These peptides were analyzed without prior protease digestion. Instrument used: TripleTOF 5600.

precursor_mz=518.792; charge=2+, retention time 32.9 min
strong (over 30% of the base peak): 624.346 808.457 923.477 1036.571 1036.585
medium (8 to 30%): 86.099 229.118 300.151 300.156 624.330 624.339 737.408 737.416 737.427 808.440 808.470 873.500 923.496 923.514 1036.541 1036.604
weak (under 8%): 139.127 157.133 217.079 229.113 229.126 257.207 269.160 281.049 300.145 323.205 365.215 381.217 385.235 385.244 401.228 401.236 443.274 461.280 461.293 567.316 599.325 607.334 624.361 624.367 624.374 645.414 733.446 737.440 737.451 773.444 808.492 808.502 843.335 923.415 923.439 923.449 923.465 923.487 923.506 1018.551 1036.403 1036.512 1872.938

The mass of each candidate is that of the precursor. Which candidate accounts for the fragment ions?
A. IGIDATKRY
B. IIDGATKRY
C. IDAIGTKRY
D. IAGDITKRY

Candidate C. b and y ions that find a matching peak: 2 for A, 2 for B, 7 for C and 2 for D.

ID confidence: almost certain, 99%
Identified fragments: {"86.099": "L/I immonium", "229.118": "b2", "300.156": "b3", "567.316": "y4", "624.346": "y5", "737.427": "y6", "808.470": "y7", "923.496": "y8", "1036.571": "prec"}